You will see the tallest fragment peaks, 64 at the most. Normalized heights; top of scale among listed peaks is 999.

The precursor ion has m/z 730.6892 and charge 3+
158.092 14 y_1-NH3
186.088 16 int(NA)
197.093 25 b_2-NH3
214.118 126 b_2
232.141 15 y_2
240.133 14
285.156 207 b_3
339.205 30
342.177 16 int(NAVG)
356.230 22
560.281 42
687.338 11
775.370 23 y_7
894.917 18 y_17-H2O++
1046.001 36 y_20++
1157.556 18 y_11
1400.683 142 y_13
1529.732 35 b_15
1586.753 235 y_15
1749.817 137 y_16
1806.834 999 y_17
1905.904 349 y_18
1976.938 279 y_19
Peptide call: VNAVGYGESRPVADNATAE(cam)GR (likely)
Neutral mass: 2189.046 Da

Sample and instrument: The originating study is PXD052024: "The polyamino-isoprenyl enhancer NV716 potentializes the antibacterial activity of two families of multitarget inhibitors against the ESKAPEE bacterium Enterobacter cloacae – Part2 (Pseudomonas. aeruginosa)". The sample under study is from Pseudomonas aeruginosa BWHPSA046. The sample: strain: PAO1; material: total cell lysate; extract: streptavidin enrichment of desthiobiotin-clicked proteins. Proteolysis was carried out with trypsin. Analysis was carried out on Q Exactive Plus. Charge deconvolution was applied to those fragments whose charge was readable.